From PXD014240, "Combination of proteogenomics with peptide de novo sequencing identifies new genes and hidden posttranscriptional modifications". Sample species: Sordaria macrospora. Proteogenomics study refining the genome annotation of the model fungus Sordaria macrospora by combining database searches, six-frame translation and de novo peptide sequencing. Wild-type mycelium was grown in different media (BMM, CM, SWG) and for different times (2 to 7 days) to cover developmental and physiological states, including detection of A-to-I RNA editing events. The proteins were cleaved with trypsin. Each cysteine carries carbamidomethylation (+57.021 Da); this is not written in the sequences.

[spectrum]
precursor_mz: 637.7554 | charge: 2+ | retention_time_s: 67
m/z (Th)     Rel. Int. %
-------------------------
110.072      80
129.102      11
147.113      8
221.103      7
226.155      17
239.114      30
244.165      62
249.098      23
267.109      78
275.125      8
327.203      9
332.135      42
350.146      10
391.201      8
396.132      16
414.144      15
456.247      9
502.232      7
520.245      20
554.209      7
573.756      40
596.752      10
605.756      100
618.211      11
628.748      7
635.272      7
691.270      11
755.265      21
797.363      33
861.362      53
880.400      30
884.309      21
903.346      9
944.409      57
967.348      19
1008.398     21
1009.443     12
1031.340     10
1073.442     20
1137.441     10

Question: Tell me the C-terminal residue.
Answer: K = lysine.

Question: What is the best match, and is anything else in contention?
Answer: HEM(ox)PEDEM(ox)PK (confidence 99%)

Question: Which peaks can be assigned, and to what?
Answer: 110.07 -> imm H, 129.10 -> y1-H2O, 147.11 -> y1, 226.16 -> y2-H2O, 239.11 -> a2, 244.17 -> y2, 249.10 -> b2-H2O, 267.11 -> b2, 327.20 -> y3-CH4SO, 350.15 -> b3-CH4SO, 391.20 -> y3, 396.13 -> b3-H2O, 414.14 -> b3, 456.25 -> y4-CH4SO, 502.23 -> y4-H2O, 520.25 -> y4, 605.76 -> precursor-CH4SO++, 618.21 -> internal PEDEM(ox), 628.75 -> precursor-H2O++, 635.27 -> y5, 691.27 -> b6-CH4SO, 755.27 -> b6, 797.36 -> y7-CH4SO, 861.36 -> y7, 884.31 -> b7, 967.35 -> b8-CH4SO, 1008.40 -> y8, 1031.34 -> b8, 1073.44 -> y9-CH4SO, 1137.44 -> y9

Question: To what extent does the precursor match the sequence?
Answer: The m/z calculates to 637.7550, so the error is +0.6 ppm.